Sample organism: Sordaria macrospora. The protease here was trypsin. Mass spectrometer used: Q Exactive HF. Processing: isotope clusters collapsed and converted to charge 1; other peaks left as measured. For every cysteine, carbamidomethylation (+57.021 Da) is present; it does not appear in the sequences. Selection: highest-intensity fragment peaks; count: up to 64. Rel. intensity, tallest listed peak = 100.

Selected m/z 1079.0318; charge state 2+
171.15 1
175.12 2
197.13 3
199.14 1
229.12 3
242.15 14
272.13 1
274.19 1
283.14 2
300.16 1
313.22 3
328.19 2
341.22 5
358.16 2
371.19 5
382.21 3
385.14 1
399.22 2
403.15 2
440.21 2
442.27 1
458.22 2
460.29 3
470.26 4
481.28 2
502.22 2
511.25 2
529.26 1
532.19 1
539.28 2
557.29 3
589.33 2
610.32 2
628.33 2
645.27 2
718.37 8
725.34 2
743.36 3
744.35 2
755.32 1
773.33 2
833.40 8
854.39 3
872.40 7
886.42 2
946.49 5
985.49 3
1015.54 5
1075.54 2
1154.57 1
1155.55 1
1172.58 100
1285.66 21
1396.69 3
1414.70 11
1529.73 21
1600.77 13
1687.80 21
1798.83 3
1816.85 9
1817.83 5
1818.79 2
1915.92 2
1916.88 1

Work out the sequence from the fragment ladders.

The precursor is at m/z 1079.0318, its charge is 2+, and its neutral mass is 2156.049 Da.

y ions: C-terminus first, starting mass water plus a proton (19.018):
y1 175.12: +156.10 = R
y2 274.19: +99.07 = V
y4 460.29: +186.10 = a gap (could be S + V, in either order)
y5 589.33: +129.04 = E
y6 718.37: +129.04 = E
y7 833.40: +115.03 = D
y8 946.49: +113.09 = L/I
y9 1075.54: +129.05 = E
y10 1172.58: +97.04 = P
y11 1285.66: +113.08 = L/I
y12 1414.70: +129.04 = E
y13 1529.73: +115.03 = D
y14 1600.77: +71.04 = A
y15 1687.80: +87.03 = S
y16 1816.85: +129.05 = E
y17 1915.92: +99.07 = V
MH+ exceeds the last y ion by 241.14, corresponding to a gap (could be L/I + Q, in either order)

b series, N-terminal residue first, counted from a proton (1.007):
b? 242.15: +241.14 = a gap (could be L/I + Q, in either order)
b? 341.22: +99.07 = V
b? 470.26: +129.04 = E
b? 557.29: +87.03 = S
b? 628.33: +71.04 = A
b? 743.36: +115.03 = D
b? 872.40: +129.04 = E
b? 985.49: +113.09 = L/I

These singly charged ions give only part of the sequence: [241.14 Da]VESADELPELDEE[186.10 Da]VR. L is written for L/I.

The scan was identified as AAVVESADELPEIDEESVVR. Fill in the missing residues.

AAV weighs 241.143, for the gap of 241.14.
SV weighs 186.100, for the gap of 186.10.
Peptide mass: 2156.048 Da (calculated).

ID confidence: very high, 99%
Peak annotations: [(171.15, "VV-28 internal"), (175.12, "y1"), (199.14, "VV internal"), (229.12, "VE internal"), (242.15, "b3"), (274.19, "y2"), (313.22, "a4"), (328.19, "VVE internal"), (341.22, "b4"), (358.16, "DEL internal"), (399.22, "AVVE internal"), (403.15, "ESAD internal"), (442.27, "a5"), (460.29, "y4"), (470.26, "b5"), (539.28, "b6-18"), (557.29, "b6"), (589.33, "y5"), (610.32, "b7-18"), (628.33, "b7"), (718.37, "y6"), (725.34, "b8-18"), (743.36, "b8"), (833.40, "y7"), (854.39, "b9-18"), (872.40, "b9"), (946.49, "y8"), (985.49, "b10"), (1075.54, "y9"), (1154.57, "y10-18"), (1155.55, "y10-17"), (1172.58, "y10"), (1285.66, "y11"), (1396.69, "y12-18"), (1414.70, "y12"), (1529.73, "y13"), (1600.77, "y14"), (1687.80, "y15"), (1798.83, "y16-18"), (1816.85, "y16"), (1915.92, "y17")]